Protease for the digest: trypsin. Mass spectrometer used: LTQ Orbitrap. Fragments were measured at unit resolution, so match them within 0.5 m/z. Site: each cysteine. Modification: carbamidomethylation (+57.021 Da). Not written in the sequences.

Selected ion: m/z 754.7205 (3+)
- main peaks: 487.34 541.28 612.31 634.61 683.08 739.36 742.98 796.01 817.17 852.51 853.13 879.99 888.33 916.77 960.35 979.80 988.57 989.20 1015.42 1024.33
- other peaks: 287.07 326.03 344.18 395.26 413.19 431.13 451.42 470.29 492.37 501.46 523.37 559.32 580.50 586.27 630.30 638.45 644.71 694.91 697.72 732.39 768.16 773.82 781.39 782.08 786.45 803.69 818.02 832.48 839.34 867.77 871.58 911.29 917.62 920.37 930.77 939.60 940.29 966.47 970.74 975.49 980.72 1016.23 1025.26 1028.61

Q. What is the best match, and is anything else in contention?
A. SGAAGSGAAAPVALLS(+79.97)REDLIQK (0.99)

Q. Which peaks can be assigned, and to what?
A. 916.77 = y17++; 988.57 = y19++; 960.35 = y18++; 817.17 = y14++; 888.33 = y16++; 1024.33 = y20++; 852.51 = y15++; 1015.42 = y20-H2O++ or y20-NH3++; 634.61 = y11-H3PO4++ or y18-H2O+++; 541.28 = b14++ or b8-H2O; 612.31 = b9-H2O; 470.29 = b7-H2O; 413.19 = b6-H2O; 939.60 = y19-H3PO4++; 287.07 = b4; 431.13 = b6; 630.30 = b9; 832.48 = b19-H3PO4++; 501.46 = y4; 559.32 = b8; 344.18 = b5

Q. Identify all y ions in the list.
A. y4, y14, y15, y16, y17, y18, y19 and y20.

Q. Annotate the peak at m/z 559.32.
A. mz=559.32; ion=b8; description=the first 8 residues (SGAAGSGA), charge 1+

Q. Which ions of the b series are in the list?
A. b4, b5, b6, b8 and b9.

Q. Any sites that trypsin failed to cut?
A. Total missed: 1 (after R17).